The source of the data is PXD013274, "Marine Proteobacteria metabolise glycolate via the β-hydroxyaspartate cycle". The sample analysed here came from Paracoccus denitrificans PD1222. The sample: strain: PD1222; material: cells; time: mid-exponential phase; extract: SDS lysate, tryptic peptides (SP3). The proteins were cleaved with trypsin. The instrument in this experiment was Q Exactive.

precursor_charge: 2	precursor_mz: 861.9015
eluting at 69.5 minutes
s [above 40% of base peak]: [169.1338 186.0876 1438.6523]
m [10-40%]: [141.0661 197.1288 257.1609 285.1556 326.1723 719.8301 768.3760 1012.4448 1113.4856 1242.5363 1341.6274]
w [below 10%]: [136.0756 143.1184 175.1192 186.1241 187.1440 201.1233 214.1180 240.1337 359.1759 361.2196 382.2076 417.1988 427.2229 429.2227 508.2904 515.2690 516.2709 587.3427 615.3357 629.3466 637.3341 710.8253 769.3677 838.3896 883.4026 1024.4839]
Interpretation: GGAVPVETEDMEFSVR - 99%
Modifications: none
Molecular formula: C73H115N19O27S
Calculated mass: 1721.7931 Da
Error: -2.7 ppm
Bonds covered: 12 of 15
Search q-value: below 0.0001
Protein: Transcriptional regulator, DeoR family (Pden_4915, A1BBT1)
Species: Paracoccus denitrificans
Peaks accounted for: y1 (175.1192) | y3 (361.2196) | y4 (508.2904) | y5 (637.3341) | y6 (768.3760) | y7 (883.4026) | y8 (1012.4448) | y9 (1113.4856) | y10 (1242.5363) | y12 (1438.6523) | y12 2+ (719.8301) | y13 2+ (769.3677) | b3 (186.0876) | b4 (285.1556) | b5 (382.2076) | y2-NH3 (257.1609) | y12-H2O 2+ (710.8253) | int(VP-CO) (169.1338) | int(VP) (197.1288) | int(PVE) (326.1723)